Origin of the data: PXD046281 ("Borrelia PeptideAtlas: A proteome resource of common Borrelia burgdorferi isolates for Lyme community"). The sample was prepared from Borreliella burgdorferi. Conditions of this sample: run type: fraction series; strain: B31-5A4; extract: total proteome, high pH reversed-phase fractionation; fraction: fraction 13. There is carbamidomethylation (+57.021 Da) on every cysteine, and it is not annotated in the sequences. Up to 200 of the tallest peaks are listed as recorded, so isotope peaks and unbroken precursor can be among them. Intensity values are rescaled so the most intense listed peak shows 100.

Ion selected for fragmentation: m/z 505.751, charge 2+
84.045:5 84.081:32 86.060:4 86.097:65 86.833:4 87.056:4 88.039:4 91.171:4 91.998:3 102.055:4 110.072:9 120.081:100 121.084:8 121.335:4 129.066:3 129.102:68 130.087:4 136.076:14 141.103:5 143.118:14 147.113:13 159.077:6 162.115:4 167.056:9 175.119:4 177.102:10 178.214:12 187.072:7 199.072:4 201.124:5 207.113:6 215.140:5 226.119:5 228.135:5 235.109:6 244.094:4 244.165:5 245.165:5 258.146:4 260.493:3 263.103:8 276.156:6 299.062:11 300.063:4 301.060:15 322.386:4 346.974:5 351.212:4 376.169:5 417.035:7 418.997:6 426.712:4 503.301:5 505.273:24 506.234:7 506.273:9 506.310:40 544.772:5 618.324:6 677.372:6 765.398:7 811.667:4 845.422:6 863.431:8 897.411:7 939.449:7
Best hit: not identified
Observed mass: 1009.487 Da